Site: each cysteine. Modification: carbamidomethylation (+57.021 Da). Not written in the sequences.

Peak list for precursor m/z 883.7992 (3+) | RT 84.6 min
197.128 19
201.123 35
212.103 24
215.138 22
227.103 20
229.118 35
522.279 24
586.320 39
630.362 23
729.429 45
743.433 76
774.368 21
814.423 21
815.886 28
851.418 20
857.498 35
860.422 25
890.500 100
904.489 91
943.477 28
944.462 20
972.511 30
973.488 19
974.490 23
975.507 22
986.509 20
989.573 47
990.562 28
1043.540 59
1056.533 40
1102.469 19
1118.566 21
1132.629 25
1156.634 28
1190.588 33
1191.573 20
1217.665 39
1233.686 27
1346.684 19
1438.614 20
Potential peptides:
1) SRTLTAVQDAM(ox)LEDLVFPTEIVGK (0.90)
Calculated monoisotopic mass: 2648.3731 Da
Error: +1.0 ppm
Cleavages seen: 11 of 23
From protein: 40S ribosomal protein S7 (Esi_0055_0017, D7G463)
Location: 637-660
Taxon: Ectocarpus siliculosus
Marked peaks:
* 743.433 = y7
* 890.500 = y8
* 989.573 = y9
* 1217.665 = y11
* 630.362 = b6
* 729.429 = b7
* 857.498 = b8
* 972.511 = b9
* 1043.540 = b10
* 522.279 = b10 2+
* 1190.588 = b11
* 774.368 = b14 2+
* 197.128 = internal TL-H2O
* 201.123 = internal DL-CO
* 215.138 = internal TL
* 229.118 = internal DL

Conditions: Derived from Ectocarpus siliculosus. Sample conditions: strain: Ec32; material: histones from isolated nuclei; extract: acid-extracted histones, SDS-PAGE gel band, protease digest. Digestion enzyme: trypsin. The measurements used Q Exactive HF-X as the mass spectrometer and HCD for fragmentation.